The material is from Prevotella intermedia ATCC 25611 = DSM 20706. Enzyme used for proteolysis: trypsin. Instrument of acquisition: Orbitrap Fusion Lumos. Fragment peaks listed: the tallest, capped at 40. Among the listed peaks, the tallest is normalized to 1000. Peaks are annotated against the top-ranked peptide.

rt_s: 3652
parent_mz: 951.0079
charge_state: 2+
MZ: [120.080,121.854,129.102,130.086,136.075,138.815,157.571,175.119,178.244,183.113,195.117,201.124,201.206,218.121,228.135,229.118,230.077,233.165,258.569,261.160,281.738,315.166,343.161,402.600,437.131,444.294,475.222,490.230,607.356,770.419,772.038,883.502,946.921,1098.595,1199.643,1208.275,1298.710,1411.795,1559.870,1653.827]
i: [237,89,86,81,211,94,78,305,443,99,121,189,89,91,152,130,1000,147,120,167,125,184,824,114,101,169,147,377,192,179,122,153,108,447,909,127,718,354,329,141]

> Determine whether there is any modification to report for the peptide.
No, there is none to report.

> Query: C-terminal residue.
R (arginine).

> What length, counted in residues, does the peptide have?
It has 16 residues.

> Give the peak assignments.
| m/z | ion |
|---|---|
| 120.080 | Imm-F |
| 136.075 | Imm-Y |
| 175.119 | y1 |
| 183.113 | int VT-H2O |
| 201.124 | int VT |
| 228.135 | int NI |
| 230.077 | b2 |
| 233.165 | int IF-CO |
| 261.160 | int IF |
| 315.166 | a3 |
| 343.161 | b3 |
| 444.294 | y4 |
| 490.230 | b4 |
| 607.356 | y5 |
| 770.419 | y6 |
| 883.502 | y7 |
| 1098.595 | y9 |
| 1199.643 | y10 |
| 1298.710 | y11 |
| 1411.795 | y12 |

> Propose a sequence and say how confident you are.
DNIFIVTSQLYYGIVR [firm]

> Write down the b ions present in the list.
b2, b3 and b4.